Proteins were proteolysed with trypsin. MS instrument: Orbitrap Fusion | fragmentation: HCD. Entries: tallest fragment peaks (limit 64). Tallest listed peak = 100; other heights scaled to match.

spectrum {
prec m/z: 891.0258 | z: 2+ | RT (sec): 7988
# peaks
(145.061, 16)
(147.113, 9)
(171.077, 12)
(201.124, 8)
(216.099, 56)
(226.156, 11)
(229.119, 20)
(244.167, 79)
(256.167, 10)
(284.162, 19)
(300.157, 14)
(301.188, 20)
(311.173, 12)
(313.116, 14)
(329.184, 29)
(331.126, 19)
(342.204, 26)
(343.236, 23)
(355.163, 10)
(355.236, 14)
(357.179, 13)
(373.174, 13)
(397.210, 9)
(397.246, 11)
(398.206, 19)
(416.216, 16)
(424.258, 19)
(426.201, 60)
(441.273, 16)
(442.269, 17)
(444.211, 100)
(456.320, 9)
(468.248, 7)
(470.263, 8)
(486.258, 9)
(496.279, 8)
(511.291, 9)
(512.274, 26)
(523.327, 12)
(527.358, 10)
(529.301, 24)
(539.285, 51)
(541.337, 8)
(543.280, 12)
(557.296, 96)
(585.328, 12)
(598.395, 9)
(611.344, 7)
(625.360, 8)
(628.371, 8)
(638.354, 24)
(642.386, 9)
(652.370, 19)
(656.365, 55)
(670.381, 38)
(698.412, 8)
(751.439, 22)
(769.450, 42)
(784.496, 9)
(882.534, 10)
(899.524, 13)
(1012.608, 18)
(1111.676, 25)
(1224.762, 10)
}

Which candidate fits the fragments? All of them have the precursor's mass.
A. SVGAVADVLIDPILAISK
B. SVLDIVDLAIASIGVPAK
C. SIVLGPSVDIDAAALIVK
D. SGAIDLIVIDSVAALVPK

Choice D, SGAIDLIVIDSVAALVPK.

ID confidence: 99%
Assigned peaks:
ion	m/z
y1	147.11
y2	244.17
y3	343.24
y4	456.32
y5	527.36
y6	598.40
y8	784.50
y9	899.52
y10	1012.61
y11	1111.68
y12	1224.76
b2	145.06
b3	216.10
b4	329.18
b5	444.21
b6	557.30
b7	670.38
b8	769.45
b9	882.53
y2-18	226.16
b4-18	311.17
b5-18	426.20
b6-18	539.29
b7-18	652.37
b8-18	751.44
a4	301.19
a5	416.22
a6	529.30
a7	642.39
int. ID-28	201.12
int. ID	229.12
int. AAL	256.17
int. AID	300.16
int. IDL	342.20
int. VAAL	355.24
int. GAID	357.18
int. DSVA	373.17
int. DLIV	441.27